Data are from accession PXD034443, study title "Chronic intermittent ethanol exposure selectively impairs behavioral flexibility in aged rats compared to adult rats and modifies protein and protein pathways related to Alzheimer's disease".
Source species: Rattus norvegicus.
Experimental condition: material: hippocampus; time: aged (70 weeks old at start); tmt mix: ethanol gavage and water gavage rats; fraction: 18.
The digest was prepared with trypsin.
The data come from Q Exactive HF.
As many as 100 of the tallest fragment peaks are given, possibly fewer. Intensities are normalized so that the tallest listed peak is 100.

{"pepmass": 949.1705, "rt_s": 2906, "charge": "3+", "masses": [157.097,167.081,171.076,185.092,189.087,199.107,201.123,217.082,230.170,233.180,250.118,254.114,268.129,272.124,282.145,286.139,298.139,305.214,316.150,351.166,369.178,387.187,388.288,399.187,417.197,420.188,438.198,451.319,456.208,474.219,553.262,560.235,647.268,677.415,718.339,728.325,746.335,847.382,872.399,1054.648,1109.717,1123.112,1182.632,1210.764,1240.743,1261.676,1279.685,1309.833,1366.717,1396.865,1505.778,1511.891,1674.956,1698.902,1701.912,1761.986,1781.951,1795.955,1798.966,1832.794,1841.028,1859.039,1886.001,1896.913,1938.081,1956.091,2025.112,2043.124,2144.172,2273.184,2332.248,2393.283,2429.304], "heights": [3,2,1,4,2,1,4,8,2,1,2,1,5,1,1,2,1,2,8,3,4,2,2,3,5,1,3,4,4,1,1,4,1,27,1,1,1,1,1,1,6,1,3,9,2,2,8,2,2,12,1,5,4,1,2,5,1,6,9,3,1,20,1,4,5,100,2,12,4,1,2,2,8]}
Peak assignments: [(157.097, "internal PS-CO"), (167.081, "internal PS-H2O"), (185.092, "internal PS"), (189.087, "a2"), (199.107, "internal TP"), (201.123, "internal VT"), (217.082, "b2"), (268.129, "internal TPS-H2O"), (282.145, "internal SPP"), (286.139, "internal TPS"), (298.139, "b3-H2O"), (305.214, "cleaved tag"), (316.150, "b3"), (369.178, "internal SPPS"), (387.187, "internal TPST"), (399.187, "b4-H2O"), (417.197, "b4"), (451.319, "y1"), (474.219, "internal PSTTS"), (560.235, "internal PPSYD"), (647.268, "internal PPSYDS"), (677.415, "y3"), (872.399, "b9-H2O"), (1109.717, "y4"), (1123.112, "y15²⁺"), (1210.764, "y5"), (1309.833, "y6"), (1396.865, "y7"), (1511.891, "y8"), (1674.956, "y9"), (1761.986, "y10"), (1841.028, "y11-H2O"), (1859.039, "y11"), (1938.081, "y12-H2O"), (1956.091, "y12"), (2025.112, "y13-H2O"), (2043.124, "y13"), (2144.172, "y14"), (2332.248, "y16"), (2429.304, "y17")]
Candidates:
1. TDVTPSTTSPPSYDSVTK(tmtpro)PEK(tmtpro) (prob. 99%)
Modified residues: a TMTpro tag on K18 and a TMTpro tag on K21
Source protein: Sodium channel protein type 2 subunit alpha (Scn2a, P04775)
Protein positions: 1963-1983
Neutral mass: 2844.490 Da
Order not shown by the fragments: T1-D2, P19-E20